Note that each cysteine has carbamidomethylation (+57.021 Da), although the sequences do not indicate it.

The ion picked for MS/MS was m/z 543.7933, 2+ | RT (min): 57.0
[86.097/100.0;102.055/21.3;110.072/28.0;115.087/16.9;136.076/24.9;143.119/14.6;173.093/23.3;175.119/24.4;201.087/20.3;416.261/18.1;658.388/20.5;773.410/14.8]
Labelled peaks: y1 at 175.12, y4 at 416.26, y6 at 658.39, y7 at 773.41, b2 at 201.09, a2 at 173.09, immonium L/I at 86.10, immonium E at 102.06
Top hit: AEIDEIGLAR
Assignment confidence: 0.99
Could also be: none
Elemental formula: C46H79N13O17
Intensity explained: 74%
Backbone bonds with an ion: 5 of 9
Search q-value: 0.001

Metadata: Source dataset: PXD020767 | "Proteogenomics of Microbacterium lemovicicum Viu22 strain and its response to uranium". The sample analysed here came from Microbacterium sp. LEw-1055. Proteins separated by SDS-PAGE, bands sliced and digested with trypsin; peptides analysed by nanoLC-MS/MS on a Q Exactive HF with a 180-min gradient. Peptides were produced with trypsin as the protease. Measured on Q Exactive HF.